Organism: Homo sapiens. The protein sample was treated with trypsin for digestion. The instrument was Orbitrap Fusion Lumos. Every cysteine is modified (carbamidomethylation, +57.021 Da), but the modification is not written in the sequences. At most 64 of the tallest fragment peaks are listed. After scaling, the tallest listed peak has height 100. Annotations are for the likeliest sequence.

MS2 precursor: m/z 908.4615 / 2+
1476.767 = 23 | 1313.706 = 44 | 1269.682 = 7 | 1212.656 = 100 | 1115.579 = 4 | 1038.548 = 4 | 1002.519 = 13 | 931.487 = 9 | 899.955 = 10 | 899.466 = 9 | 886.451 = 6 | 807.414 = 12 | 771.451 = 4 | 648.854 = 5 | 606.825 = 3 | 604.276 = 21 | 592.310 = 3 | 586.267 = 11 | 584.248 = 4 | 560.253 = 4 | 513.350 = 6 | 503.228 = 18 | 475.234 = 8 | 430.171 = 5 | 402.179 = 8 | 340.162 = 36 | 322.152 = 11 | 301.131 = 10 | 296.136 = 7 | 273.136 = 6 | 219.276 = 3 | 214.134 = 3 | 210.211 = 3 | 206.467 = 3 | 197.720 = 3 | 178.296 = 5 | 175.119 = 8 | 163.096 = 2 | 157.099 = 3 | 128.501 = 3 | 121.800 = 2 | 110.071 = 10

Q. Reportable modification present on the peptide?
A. Modifications to report: none.

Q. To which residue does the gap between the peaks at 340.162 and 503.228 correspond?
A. Here the gap is 163.066, a match for tyrosine (Y) with its residue mass of 163.063.

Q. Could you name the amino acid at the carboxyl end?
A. R (arginine).

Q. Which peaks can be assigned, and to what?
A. 175.119 y1 +R | 513.350 y4 +PLK | 771.451 y7 +GSN | 931.487 y8 +C | 1002.519 y9 +A | 1212.656 y11 +PL | 606.825 y11^2+ | 1313.706 y12 +T | 1476.767 y13 +Y | 807.414 y14^2+ +H | 340.162 b3 +TTH | 503.228 b4 +Y | 604.276 b5 +T | 322.152 b3-H2O | 586.267 b5-H2O | 475.234 a4 | 899.466 precursor-H2O^2+ | 899.955 precursor-NH3^2+ | 273.136 int HY-CO | 301.131 int HY | 402.179 int THY | 110.071 immonium H

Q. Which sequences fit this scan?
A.
1) TTHYTPLACGSNPLKR 99%

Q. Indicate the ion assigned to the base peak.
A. Ion: y11. m/z: 1212.656. Corresponds to the last 11 residues (PLACGSNPLKR), charge 1+.

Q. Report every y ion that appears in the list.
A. y1, y4, y7, y8, y9, y11, y12, y13 and y14.